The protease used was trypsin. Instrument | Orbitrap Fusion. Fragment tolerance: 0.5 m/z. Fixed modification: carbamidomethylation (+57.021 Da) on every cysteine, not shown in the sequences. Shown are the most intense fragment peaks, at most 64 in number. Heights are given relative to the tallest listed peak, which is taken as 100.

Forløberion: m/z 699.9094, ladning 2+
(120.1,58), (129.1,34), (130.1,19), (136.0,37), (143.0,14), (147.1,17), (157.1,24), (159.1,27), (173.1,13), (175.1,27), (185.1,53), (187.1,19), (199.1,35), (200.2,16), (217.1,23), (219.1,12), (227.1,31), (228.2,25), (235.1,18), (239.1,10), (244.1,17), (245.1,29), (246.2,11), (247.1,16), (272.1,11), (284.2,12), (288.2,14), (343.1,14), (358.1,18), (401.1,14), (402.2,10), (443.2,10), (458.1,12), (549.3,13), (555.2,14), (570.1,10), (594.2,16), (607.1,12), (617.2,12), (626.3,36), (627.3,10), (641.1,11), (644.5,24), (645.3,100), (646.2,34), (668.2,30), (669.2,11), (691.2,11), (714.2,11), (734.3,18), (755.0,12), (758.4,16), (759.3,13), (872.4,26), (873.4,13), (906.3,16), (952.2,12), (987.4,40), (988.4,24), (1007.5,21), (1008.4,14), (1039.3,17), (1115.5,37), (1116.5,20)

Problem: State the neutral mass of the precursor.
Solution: 1397.804 Da [(m/z − 1.00728) × 2].

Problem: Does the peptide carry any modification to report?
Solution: No, none.

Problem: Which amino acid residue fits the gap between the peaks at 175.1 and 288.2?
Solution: The distance between the peaks is 113.1, which fits the residue mass of leucine or isoleucine (L/I), 113.1.

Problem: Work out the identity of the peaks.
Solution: [(120.1, "F immonium"), (157.1, "a2"), (175.1, "y1"), (185.1, "b2"), (284.2, "b3"), (288.2, "y2"), (401.1, "y3"), (641.1, "b6"), (645.3, "y5"), (646.2, "y5 13C"), (758.4, "y6"), (872.4, "y7"), (873.4, "y7 13C"), (987.4, "y8"), (988.4, "y8 13C"), (1115.5, "y9"), (1116.5, "y9 13C")]

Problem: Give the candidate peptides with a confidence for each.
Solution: LAVQDNIPFLLR
Probability: 0.99

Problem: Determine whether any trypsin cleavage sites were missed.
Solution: Zero missed sites.

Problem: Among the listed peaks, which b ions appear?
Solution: b2, b3 and b6.

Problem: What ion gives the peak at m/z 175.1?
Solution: The peak at m/z 175.1 belongs to y1, i.e. the last residue (R), charge 1+.